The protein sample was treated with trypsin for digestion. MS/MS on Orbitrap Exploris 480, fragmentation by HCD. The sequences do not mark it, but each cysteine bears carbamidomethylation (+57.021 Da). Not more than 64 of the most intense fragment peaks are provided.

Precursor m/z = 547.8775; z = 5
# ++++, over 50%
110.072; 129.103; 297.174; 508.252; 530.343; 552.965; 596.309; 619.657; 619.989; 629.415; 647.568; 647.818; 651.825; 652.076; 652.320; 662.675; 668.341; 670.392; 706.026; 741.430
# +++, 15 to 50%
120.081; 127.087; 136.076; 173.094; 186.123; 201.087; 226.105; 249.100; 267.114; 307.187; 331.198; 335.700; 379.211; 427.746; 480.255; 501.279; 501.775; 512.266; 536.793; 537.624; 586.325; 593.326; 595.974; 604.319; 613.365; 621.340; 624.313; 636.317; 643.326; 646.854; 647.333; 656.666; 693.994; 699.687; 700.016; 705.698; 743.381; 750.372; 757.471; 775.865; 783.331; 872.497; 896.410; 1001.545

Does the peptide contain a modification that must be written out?
Yes, record formylation on S17.

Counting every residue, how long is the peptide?
Its length is 23 residues.

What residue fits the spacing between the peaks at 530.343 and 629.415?
Observed difference: 99.072. Matching residue: valine (V). Residue mass: 99.068.

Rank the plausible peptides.
IQHELEEAEERADIAES(+27.99)QVNKLR (very likely, 90%)

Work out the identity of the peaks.
H immonium = 110.072, b3 = 379.211, y7-18^2 = 427.746, y8^2 = 501.279, b4 = 508.252, y4 = 530.343, y9^2 = 536.793, y14^3 = 552.965, y10^2 = 593.326, y15^3 = 595.974, y15^3+i = 596.309, b5-17 = 604.319, y16^3 = 619.657, y16^3+i = 619.989, b5 = 621.340, y5 = 629.415, y17^3 = 662.675, y18^3 = 705.698, y18^3+i = 706.026, y19^3 = 743.381, b6 = 750.372, y6 = 757.471, b13^2 = 775.865, y7 = 872.497, y8 = 1001.545

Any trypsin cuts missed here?
Missed cleavages: 2; C-terminal to R11 and K21.